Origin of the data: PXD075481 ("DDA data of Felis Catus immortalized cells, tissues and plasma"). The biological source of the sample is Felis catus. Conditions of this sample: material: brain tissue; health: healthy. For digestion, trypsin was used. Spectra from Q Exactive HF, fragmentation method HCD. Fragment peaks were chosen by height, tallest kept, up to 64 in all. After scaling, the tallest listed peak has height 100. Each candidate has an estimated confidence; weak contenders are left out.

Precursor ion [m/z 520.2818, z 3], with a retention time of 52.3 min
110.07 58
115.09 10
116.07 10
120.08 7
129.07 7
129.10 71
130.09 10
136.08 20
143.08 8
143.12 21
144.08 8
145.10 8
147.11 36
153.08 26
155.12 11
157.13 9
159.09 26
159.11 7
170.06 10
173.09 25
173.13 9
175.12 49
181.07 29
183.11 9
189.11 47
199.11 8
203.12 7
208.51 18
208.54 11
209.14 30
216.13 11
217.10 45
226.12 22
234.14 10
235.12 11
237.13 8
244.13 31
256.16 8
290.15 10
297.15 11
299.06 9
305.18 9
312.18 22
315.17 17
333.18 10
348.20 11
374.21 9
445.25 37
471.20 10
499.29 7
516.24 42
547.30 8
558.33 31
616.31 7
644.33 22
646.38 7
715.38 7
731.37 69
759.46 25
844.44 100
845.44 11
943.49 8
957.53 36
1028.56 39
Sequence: LCAATAAILSKPEDR [0.99]
Chemical formula: C66H115N19O22S; Monoisotopic mass: 1557.8185 Da; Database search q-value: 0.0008; Measured neutral mass: 1557.824 Da; Order not fixed by the main ion series: L1-C2, A3-A6, P12-E13
Peaks accounted for:
110.07 58 ?
115.09 10 ?
116.07 10 ?
120.08 7 ?
129.07 7 ?
129.10 71 ?
130.09 10 ?
136.08 20 ?
143.08 8 ?
143.12 21 ?
144.08 8 ?
145.10 8 ?
147.11 36 ?
153.08 26 ?
155.12 11 ?
157.13 9 ?
159.09 26 ?
159.11 7 ?
170.06 10 ?
173.09 25 ?
173.13 9 ?
175.12 49 y1+
181.07 29 ?
183.11 9 ?
189.11 47 a2+
199.11 8 ?
203.12 7 ?
208.51 18 ?
208.54 11 ?
209.14 30 ?
216.13 11 ?
217.10 45 b2+
226.12 22 internal AAT-H2O
234.14 10 ?
235.12 11 ?
237.13 8 ?
244.13 31 internal AAT
256.16 8 internal AAI
290.15 10 y2+
297.15 11 ?
299.06 9 ?
305.18 9 ?
312.18 22 ?
315.17 17 internal AATA
333.18 10 ?
348.20 11 ?
374.21 9 ?
445.25 37 ?
471.20 10 ?
499.29 7 ?
516.24 42 y4+
547.30 8 ?
558.33 31 ?
616.31 7 ?
644.33 22 y5+
646.38 7 ?
715.38 7 b8+
731.37 69 y6+
759.46 25 ?
844.44 100 y7+
845.44 11 ?
943.49 8 ?
957.53 36 y8+
1028.56 39 y9+